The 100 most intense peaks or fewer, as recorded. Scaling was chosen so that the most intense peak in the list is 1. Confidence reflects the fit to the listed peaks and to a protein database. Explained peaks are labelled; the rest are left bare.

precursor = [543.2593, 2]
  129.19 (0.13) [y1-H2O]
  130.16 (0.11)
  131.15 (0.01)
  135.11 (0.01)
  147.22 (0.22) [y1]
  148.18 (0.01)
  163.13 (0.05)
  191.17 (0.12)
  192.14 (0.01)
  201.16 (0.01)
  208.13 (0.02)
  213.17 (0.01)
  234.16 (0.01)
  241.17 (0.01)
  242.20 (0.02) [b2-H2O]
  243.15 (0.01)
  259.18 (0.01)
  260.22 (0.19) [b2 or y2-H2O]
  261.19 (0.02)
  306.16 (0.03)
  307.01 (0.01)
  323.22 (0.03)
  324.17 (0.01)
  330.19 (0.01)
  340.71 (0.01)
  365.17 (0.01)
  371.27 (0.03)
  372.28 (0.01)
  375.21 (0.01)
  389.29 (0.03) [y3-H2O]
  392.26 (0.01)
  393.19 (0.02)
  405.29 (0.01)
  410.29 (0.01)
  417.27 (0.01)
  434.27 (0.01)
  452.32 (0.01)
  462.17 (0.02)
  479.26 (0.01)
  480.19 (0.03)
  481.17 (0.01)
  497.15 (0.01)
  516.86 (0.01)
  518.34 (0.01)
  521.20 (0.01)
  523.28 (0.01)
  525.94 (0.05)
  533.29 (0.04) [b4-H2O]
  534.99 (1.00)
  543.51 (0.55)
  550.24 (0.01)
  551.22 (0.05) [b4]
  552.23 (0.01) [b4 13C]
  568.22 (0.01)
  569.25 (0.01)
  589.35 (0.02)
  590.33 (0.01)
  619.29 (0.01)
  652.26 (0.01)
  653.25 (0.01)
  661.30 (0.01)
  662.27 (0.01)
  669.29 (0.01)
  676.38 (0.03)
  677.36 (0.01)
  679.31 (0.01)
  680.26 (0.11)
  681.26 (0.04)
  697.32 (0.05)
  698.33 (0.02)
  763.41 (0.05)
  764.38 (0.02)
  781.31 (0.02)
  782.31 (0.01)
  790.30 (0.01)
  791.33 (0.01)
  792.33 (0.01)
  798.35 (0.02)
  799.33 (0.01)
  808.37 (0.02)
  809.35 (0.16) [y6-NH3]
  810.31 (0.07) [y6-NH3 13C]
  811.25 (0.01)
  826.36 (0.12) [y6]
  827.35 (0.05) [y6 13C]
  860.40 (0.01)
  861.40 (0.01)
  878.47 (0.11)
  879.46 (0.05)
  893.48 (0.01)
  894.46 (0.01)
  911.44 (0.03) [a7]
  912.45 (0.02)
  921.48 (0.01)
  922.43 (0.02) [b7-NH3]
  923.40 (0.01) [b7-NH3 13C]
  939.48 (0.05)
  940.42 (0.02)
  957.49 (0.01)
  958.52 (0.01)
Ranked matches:
- QMYKQEMK 98%
Chemical formula: C46H76N12O14S2
Theoretical neutral mass: 1084.5045 Da
Mass error: -0.5 ppm
Bond coverage: 3 of 7
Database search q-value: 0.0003
Source protein: Zinc finger protein 425 (ZNF425, Q6IV72)
Location: 32-39
Species: Homo sapiens
Measured neutral mass: 1084.504 Da
Residues the ladder does not order: Q1-M2, Y3-K4, Q5-M7

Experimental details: Species in the dataset: Homo sapiens and Mus musculus. Protein cleavage by trypsin. Acquisition: HCD on Orbitrap Fusion Lumos. MS2 resolution: low (0.5 m/z tolerance).